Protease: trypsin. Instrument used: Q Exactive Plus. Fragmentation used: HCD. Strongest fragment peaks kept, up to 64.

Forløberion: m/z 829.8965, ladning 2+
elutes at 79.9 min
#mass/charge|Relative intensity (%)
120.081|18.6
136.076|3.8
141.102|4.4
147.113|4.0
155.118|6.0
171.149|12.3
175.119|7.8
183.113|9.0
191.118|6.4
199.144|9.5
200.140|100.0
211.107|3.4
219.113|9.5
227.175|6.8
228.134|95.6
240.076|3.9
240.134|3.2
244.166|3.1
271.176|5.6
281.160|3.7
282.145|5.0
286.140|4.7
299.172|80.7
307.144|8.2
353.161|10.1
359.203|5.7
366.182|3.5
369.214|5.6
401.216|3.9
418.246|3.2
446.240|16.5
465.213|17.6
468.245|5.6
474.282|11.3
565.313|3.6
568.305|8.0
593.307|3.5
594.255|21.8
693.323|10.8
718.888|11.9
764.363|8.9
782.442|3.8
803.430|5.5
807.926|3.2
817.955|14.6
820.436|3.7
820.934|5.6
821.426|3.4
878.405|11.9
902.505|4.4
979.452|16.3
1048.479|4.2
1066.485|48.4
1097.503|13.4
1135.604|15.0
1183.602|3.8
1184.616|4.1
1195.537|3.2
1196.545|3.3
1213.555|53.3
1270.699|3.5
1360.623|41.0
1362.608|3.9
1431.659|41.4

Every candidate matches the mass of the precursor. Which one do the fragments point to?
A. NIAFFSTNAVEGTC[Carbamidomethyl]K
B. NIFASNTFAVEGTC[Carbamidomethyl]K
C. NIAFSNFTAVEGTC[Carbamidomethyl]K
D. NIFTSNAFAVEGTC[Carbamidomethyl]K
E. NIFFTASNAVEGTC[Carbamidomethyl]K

Option A. Count of matched b and y ions: 16 for A, 10 for B, 12 for C, 8 for D and 9 for E.

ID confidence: confident
Marked peaks:
- a2, 200.140
- b2, 228.134
- b3, 299.172
- y11, 1213.555
- y10, 1066.485
- y13, 1431.659
- y12, 1360.623
- y5, 594.255
- imm. F, 120.081
- y4, 465.213
- b4, 446.240
- y9, 979.452
- y8, 878.405
- y6, 693.323
- int. AF, 219.113
- y7, 764.363
- y2, 307.144
- int. AF-CO, 191.118
- a3, 271.176
- b3-NH3, 282.145
- int. VEG, 286.140
- y10-H2O, 1048.479
- y1, 147.113
- b3-H2O, 281.160
- a5, 565.313
- int. AFF, 366.182
- b5, 593.307
- b2-NH3, 211.107
- y11-H2O 13C, 1196.545
- y11-H2O, 1195.537
- a4, 418.246